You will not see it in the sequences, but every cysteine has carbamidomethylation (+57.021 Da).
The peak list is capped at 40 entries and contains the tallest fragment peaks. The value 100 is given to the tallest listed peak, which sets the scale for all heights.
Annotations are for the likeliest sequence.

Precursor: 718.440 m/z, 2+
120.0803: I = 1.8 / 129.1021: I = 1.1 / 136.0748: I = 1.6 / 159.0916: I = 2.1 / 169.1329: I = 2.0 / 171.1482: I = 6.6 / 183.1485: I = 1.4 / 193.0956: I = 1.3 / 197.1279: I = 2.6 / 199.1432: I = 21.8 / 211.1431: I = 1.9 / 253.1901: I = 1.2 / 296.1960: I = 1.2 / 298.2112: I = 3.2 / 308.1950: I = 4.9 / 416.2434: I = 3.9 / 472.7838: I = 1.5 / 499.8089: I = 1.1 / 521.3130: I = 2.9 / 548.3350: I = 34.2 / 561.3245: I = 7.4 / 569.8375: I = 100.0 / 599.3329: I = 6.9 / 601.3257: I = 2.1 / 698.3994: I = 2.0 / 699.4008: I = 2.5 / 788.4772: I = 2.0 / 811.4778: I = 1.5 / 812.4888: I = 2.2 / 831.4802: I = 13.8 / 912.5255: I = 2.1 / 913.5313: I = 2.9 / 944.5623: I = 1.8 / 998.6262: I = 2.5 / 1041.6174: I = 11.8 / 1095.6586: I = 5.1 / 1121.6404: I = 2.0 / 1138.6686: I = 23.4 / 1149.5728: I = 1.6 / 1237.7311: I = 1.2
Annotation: 569.8375 y10++, 1138.6686 y10, 199.1432 b2, 831.4802 y7, 1041.6174 y9, 561.3245 y10-NH3++, 171.1482 a2, 308.1950 internal-PPL, 416.2434 y7++, 298.2112 b3, 521.3130 y9++, 197.1279 internal-VP, 1121.6404 y10-NH3, 169.1329 internal-VP-CO, 211.1431 internal-PL, 944.5623 y8, 120.0803 Imm-F, 472.7838 y8++, 183.1485 internal-PL-CO, 296.1960 internal-VVP, 1237.7311 y11
Putative peptide: VVVPPLPGK(carb)AFLR (0.35)

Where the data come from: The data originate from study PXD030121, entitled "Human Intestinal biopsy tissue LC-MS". Source species: Homo sapiens. Proteomic analysis of colon biopsy tissue from ulcerative colitis patients, comparing responders and non-responders to infliximab, and severe versus mild disease without infliximab history. The aim is to identify candidate drug targets and predictors of non-response to infliximab. Conditions of this sample: material: colon biopsy tissue; clinical group: severe ulcerative colitis; treatment: none (no infliximab history). Cleavage enzyme: trypsin. Instrument and fragmentation method: Orbitrap Exploris 480, HCD.